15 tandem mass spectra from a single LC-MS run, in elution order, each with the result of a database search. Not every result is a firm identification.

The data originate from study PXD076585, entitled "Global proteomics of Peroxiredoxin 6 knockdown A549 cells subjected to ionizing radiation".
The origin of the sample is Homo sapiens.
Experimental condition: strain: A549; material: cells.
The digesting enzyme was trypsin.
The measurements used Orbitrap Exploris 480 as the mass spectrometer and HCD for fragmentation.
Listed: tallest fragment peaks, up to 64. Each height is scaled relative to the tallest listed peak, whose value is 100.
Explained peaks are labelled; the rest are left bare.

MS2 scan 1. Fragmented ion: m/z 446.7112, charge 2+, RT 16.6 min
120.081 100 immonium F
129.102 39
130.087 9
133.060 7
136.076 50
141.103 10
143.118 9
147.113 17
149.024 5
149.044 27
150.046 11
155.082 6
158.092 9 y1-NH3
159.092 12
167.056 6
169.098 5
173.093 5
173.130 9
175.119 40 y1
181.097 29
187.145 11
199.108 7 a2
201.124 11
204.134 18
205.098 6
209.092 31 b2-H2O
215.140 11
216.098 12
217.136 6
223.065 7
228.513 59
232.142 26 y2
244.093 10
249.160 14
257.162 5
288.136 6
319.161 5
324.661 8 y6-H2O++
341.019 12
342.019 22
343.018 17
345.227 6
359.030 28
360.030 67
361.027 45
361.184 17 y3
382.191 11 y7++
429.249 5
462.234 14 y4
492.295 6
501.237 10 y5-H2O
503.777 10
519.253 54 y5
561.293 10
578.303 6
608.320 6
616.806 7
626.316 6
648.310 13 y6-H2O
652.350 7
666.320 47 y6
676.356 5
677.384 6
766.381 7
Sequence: EPFGTEGR
Match confidence: confident, 99%
Share of listed intensity explained: 35%
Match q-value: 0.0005
Species: Homo sapiens

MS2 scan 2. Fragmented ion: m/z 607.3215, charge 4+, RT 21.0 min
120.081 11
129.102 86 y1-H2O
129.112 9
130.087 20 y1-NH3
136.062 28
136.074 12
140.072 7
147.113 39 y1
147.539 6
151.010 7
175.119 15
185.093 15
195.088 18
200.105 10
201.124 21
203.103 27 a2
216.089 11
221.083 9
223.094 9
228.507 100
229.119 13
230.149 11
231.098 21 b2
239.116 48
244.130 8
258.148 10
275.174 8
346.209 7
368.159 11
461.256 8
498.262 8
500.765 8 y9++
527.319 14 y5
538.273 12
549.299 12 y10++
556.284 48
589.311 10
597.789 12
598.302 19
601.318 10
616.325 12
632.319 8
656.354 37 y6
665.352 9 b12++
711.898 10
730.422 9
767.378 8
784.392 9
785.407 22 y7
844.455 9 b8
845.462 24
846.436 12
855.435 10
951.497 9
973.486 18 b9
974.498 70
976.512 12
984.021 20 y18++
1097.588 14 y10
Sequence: TETKPSVTEKEVPSKEEPSPVK
Match confidence: fairly confident, 90%
Share of listed intensity explained: 33%
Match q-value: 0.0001
Species: Homo sapiens

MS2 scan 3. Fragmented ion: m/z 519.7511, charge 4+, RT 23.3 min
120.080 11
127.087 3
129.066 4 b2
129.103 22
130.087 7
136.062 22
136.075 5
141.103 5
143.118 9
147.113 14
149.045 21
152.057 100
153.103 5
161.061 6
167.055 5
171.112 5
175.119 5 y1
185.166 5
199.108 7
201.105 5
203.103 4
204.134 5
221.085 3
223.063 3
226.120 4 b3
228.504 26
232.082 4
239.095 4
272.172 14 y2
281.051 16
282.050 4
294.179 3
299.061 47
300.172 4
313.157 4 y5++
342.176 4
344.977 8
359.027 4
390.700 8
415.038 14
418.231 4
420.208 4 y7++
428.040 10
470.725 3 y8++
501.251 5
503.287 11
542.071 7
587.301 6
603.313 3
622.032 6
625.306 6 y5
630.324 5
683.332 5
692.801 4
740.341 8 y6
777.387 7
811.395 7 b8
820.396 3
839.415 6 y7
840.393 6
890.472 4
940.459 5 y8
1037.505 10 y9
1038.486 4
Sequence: AGPAKEQEPMPTVDSHEPR
Match confidence: fairly confident, 90%
Share of listed intensity explained: 14%
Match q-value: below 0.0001
Species: Homo sapiens

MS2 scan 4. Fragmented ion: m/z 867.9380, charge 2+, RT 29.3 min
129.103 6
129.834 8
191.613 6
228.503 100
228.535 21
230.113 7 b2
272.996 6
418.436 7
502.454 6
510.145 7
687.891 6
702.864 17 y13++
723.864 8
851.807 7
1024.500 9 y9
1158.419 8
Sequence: TQTPPVSPAPQPTEER
Match confidence: tentative, 60%

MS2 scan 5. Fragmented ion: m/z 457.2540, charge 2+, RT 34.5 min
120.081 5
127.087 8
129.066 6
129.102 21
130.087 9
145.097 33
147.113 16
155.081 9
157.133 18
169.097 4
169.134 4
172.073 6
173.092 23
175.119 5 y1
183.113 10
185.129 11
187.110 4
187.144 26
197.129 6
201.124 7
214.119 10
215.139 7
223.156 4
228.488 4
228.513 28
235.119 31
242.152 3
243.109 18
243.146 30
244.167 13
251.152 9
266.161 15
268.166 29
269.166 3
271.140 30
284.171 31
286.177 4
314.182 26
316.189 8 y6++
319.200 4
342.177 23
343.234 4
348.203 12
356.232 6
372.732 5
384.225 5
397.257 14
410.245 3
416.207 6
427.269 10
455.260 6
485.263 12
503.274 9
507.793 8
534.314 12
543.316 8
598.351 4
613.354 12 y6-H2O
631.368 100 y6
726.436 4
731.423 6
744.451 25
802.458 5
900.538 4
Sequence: QGPRASAAR
Match confidence: doubtful, 30%

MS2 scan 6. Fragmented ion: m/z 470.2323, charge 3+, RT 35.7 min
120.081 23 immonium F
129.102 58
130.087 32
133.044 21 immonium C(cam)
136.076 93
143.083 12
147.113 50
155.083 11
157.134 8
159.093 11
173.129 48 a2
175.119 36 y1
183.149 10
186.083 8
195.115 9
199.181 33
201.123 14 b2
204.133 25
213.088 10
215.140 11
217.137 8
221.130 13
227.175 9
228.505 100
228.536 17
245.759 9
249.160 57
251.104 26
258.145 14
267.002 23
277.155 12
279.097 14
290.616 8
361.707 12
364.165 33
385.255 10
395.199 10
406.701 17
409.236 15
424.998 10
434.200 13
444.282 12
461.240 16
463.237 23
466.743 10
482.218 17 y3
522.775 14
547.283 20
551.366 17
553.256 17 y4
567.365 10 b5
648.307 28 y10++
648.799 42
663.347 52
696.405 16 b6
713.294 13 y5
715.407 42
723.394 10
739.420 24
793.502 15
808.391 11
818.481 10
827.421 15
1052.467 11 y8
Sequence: LSRPLEC(+57.02)AC(+57.02)FR
Match confidence: confident, 99%
Share of listed intensity explained: 18%
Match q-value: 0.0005
Species: Homo sapiens

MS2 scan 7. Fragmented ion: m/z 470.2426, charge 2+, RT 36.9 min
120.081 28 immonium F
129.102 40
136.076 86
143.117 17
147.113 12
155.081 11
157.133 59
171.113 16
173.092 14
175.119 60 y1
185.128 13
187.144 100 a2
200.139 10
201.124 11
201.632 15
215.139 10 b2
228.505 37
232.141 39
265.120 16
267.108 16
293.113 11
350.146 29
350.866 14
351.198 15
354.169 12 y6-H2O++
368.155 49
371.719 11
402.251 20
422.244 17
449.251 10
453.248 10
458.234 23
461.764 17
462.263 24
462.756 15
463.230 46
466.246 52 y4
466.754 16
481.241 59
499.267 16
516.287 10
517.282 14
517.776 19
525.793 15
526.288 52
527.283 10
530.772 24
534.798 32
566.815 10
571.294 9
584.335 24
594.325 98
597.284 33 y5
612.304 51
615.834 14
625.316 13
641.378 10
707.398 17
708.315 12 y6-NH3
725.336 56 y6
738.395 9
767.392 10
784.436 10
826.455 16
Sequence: TIQMGSFR
Match confidence: leaning, 65%

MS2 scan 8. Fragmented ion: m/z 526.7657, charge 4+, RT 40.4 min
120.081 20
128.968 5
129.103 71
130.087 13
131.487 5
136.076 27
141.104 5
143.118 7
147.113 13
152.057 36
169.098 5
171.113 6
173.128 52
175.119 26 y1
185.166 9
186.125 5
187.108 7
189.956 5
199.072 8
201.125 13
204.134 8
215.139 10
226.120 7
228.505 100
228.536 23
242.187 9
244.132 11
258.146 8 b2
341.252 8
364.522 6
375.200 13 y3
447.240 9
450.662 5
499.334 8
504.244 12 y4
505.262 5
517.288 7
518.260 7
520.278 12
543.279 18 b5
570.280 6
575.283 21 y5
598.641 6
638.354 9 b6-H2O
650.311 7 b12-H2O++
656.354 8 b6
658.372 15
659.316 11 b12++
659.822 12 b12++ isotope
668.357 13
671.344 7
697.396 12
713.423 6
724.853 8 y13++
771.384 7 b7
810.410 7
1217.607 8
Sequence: KEEGVIDSSDKEIVAEAER
Match confidence: confident, 99%
Share of listed intensity explained: 20%
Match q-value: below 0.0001
Species: Homo sapiens

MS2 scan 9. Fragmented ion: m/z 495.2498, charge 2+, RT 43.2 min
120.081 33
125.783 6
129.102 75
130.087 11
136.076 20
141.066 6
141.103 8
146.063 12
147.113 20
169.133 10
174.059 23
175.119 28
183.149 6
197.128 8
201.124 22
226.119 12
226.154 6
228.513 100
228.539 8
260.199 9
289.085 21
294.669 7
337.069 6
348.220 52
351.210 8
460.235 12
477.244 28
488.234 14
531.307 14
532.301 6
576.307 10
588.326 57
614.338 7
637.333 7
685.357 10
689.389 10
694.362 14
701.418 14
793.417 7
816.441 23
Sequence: not identified

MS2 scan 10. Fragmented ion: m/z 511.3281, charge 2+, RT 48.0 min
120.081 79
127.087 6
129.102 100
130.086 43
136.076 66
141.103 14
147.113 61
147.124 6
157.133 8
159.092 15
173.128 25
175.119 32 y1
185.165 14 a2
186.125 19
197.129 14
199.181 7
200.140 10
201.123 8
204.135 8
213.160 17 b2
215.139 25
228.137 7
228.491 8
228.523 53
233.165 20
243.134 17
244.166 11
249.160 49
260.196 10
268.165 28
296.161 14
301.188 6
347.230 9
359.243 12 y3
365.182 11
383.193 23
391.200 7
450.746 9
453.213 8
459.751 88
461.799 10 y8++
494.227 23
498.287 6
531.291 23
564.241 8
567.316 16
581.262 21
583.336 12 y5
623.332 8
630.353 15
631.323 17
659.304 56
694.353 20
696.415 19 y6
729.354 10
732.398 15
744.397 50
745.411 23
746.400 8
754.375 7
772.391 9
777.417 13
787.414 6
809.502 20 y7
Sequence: VLLLSHLAR
Match confidence: fairly confident, 85%
Share of listed intensity explained: 10%
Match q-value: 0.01
Species: Homo sapiens

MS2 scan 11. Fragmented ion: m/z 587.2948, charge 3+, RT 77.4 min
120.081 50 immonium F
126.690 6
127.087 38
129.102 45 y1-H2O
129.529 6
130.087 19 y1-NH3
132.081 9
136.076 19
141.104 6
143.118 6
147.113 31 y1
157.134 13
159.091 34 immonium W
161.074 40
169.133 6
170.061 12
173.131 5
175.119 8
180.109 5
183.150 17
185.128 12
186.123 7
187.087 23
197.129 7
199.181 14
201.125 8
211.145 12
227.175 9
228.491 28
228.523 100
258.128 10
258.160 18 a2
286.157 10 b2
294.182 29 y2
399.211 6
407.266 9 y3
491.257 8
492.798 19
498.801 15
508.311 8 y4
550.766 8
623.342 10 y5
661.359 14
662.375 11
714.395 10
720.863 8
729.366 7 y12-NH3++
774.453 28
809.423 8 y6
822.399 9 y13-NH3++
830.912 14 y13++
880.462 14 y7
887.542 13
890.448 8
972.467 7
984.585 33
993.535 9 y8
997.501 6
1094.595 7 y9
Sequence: VWQDHTLAWDTIFK
Match confidence: confident, 99%
Share of listed intensity explained: 35%
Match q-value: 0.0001
Species: Homo sapiens

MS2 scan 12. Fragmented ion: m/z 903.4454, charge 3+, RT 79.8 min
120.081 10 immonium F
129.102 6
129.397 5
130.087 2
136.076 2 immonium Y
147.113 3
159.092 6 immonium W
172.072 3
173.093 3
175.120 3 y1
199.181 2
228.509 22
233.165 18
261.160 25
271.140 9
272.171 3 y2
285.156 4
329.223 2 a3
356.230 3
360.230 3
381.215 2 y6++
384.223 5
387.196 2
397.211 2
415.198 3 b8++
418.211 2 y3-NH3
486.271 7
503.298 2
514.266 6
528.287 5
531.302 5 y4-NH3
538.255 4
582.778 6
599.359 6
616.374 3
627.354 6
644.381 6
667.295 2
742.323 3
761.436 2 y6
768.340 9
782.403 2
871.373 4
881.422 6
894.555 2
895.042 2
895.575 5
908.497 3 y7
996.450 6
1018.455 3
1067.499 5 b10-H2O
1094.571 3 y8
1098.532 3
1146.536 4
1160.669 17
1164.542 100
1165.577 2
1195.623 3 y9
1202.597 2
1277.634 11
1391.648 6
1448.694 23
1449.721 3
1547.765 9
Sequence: VTRDEGGNQQDEAITWFNVIYPR
Match confidence: fairly confident, 90%
Share of listed intensity explained: 13%
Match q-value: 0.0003
Species: Homo sapiens

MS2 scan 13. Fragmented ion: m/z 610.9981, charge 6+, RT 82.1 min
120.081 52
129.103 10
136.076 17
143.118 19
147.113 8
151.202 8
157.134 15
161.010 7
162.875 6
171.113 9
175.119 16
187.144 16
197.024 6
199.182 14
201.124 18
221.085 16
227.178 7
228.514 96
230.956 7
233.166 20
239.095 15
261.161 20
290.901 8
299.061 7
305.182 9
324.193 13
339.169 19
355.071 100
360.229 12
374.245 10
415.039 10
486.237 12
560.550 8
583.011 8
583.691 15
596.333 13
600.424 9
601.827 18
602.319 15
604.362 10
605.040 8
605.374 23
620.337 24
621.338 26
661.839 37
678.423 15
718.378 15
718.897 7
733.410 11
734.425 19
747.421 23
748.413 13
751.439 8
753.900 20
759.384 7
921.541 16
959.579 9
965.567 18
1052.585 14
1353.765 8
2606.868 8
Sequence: unassigned

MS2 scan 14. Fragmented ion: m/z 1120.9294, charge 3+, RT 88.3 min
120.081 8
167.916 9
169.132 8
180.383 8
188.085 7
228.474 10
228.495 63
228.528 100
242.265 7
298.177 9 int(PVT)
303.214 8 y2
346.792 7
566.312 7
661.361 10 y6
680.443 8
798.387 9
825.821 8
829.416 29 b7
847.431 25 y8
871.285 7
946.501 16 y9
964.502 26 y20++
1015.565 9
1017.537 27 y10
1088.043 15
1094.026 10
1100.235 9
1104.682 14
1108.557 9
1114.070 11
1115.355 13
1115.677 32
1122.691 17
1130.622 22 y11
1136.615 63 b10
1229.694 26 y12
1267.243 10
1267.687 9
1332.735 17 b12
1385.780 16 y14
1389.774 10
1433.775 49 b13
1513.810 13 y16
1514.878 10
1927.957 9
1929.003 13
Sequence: (-17.03)-QGLYDRLPPLPVTPGMEGAGVVIAVGEGVSDRK
Match confidence: fairly confident, 90%
Share of listed intensity explained: 43%
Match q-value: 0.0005
Species: Homo sapiens

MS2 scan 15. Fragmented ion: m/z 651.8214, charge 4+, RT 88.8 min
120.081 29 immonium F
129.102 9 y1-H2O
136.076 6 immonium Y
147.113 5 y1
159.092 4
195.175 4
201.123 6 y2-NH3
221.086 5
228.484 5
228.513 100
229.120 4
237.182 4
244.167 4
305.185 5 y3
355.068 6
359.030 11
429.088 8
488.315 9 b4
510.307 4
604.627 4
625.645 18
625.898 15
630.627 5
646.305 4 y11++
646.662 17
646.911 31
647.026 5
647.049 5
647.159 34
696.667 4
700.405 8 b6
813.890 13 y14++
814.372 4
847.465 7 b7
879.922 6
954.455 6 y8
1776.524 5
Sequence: KFVIPDFMSFTSHIDELYESAK
Match confidence: fairly confident, 90%
Share of listed intensity explained: 25%
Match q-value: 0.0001
Species: Homo sapiens